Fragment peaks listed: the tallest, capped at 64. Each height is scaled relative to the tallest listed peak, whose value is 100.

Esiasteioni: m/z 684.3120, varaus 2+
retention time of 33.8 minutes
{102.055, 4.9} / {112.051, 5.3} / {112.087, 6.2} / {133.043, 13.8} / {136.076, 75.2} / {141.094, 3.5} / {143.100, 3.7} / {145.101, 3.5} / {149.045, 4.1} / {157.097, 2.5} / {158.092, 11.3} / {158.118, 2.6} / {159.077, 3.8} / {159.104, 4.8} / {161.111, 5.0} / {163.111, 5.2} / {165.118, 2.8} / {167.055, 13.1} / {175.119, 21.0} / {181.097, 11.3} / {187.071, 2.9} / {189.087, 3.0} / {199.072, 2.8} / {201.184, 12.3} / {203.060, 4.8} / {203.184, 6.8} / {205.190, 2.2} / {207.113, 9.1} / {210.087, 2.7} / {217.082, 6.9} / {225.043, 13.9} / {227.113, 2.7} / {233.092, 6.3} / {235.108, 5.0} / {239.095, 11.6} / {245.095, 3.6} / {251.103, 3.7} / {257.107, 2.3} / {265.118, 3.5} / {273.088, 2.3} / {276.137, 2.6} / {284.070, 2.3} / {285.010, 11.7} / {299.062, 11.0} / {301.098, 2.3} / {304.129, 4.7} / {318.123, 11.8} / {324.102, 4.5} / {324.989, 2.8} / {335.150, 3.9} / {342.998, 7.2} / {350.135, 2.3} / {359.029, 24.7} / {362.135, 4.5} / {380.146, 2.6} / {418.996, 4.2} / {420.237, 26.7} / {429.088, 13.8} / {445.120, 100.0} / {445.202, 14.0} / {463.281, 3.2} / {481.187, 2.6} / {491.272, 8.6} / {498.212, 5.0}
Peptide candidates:
1. [+304.2054]-DAYSEYC[+57.0215]R (near certain)
PTMs: an iTRAQ 8-plex tag on the N-terminus and carbamidomethylation on C7
Error: -2.6 ppm
Share of listed intensity explained: 34%
Backbone bonds with an ion: 5 of 7
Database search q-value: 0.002
From protein: Periplakin (Ppl, A6K4P2)
Position in protein: 728-735
Residues the ladder does not order: Y3-E5
Identified fragments: 175.119 y1+, 335.150 y2+, 498.212 y3+, 420.237 b1+, 491.272 b2+, 158.092 y1-NH3+, 318.123 y2-NH3+, 481.187 y3-NH3+, 463.281 a2+, 362.135 internal YSE-H2O, 380.146 internal YSE, 102.055 imm. E, 112.087 imm. R-NH3, 133.043 imm. C(cam), 136.076 imm. Y

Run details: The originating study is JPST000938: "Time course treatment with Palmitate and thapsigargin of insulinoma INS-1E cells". Species sampled: Rattus rattus. Experimental condition: material: INS-1E insulinoma cells; strain: INS-1E. The protease here was trypsin. Fragment spectra were generated by HCD and measured on LTQ Orbitrap Velos.